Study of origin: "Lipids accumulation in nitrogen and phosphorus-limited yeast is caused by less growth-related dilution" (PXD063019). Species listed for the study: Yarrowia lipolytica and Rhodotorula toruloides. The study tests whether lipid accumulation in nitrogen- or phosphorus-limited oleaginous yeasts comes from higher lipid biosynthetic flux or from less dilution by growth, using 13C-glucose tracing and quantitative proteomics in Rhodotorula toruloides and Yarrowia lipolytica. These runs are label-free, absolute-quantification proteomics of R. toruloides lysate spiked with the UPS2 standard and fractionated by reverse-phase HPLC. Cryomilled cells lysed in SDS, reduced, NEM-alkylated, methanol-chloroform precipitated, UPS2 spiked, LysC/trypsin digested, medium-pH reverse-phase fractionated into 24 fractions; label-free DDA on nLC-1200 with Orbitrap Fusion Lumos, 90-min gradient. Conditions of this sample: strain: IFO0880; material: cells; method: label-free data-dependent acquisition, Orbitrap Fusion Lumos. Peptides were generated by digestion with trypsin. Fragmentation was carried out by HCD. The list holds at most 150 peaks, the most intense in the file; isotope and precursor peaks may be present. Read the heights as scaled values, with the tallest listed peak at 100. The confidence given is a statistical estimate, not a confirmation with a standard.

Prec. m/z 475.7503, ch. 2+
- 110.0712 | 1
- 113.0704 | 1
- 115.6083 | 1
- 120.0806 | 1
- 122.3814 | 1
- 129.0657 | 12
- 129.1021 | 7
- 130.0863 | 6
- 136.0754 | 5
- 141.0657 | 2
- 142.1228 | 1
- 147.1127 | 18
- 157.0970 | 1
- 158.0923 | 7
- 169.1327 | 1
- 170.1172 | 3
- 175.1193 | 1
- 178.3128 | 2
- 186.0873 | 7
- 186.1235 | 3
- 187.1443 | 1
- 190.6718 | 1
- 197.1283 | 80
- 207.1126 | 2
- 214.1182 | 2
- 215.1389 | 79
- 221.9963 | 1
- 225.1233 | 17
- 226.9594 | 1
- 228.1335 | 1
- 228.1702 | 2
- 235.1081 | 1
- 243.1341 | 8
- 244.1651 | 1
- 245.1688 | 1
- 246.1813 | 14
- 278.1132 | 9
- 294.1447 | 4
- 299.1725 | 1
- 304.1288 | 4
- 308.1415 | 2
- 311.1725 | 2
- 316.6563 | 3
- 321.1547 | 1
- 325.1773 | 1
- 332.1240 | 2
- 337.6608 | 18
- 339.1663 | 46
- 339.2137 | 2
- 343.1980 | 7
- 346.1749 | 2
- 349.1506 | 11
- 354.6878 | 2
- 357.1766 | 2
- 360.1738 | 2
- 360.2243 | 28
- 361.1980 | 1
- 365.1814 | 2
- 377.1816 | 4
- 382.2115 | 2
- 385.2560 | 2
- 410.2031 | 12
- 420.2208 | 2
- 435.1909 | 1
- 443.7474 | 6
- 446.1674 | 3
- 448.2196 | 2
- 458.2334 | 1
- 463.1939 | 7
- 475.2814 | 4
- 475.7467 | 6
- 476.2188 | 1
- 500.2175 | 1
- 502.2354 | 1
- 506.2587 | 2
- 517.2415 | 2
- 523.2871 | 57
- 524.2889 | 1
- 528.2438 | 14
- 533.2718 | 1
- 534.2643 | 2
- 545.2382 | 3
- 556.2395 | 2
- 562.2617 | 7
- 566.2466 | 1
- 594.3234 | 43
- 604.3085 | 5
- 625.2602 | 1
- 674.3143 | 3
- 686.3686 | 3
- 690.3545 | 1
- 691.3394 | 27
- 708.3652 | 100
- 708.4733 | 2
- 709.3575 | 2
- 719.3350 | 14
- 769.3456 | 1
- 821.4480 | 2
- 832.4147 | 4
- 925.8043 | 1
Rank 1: EINAYNVK (near certain)
Modified residues: none | Molecular formula: C42H67N11O14 | Precursor mass error: -0.9 ppm | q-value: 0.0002 | Neutral mass: 949.486 Da | Residues the ladder does not order: none
Explained peaks: 129.1021: y1-H2O | 130.0863: y1-NH3 | 136.0754: immonium Y | 147.1127: y1 | 158.0923: internal NA-CO | 186.0873: internal NA | 186.1235: internal NV-CO | 207.1126: internal AY-CO | 214.1182: internal NV | 215.1389: a2 | 225.1233: b2-H2O | 228.1335: internal IN | 228.1702: y2-H2O | 235.1081: internal AY | 243.1341: b2 | 246.1813: y2 | 278.1132: internal YN | 299.1725: internal INA | 339.1663: b3-H2O | 343.1980: y3-NH3 | 346.1749: y6-NH3^2 | 349.1506: internal NAY | 354.6878: y6^2 | 357.1766: b3 | 360.2243: y3 | 377.1816: internal YNV | 410.2031: b4-H2O | 448.2196: internal AYNV | 463.1939: internal NAYN | 475.7467: precursor^2 | 506.2587: y4-NH3 | 523.2871: y4 | 524.2889: y4 M+1 | 594.3234: y5 | 691.3394: y6-NH3 | 708.3652: y6 | 821.4480: y7